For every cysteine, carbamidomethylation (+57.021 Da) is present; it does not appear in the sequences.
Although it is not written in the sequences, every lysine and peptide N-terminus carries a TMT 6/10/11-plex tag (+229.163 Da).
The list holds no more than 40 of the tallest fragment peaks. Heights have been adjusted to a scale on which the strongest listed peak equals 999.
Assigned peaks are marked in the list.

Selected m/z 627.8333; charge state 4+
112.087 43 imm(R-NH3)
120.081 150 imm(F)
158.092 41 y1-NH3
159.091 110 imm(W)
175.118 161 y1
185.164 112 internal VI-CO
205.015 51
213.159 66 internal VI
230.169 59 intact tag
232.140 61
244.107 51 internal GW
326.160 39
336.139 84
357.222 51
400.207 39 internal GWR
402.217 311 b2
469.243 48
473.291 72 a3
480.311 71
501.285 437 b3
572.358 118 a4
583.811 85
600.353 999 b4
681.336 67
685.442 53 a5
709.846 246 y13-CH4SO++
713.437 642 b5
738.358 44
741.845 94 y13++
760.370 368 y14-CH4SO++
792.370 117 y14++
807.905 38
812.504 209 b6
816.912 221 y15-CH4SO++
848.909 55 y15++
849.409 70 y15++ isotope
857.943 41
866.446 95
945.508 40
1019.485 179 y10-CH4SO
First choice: GDVVIVLTGWRPGSGFTNTM(ox)R
Confidence in the match: high, 90%
Modified residues: oxidation on M20
Monoisotopic mass: 2507.3158 Da
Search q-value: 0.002
Organism: Mus musculus
Measured neutral mass: 2507.304 Da

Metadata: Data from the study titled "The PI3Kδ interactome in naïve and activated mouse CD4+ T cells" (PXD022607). The sample material stems from Mus musculus. Experimental condition: material: CD4+ T cell blasts; extract: streptavidin affinity purification; mixed: p110δ-AviTag vs control pull-down, unstimulated vs TCR-stimulated. Protein digestion was performed with trypsin. Tandem mass spectra were obtained on Q Exactive Plus by means of HCD fragmentation.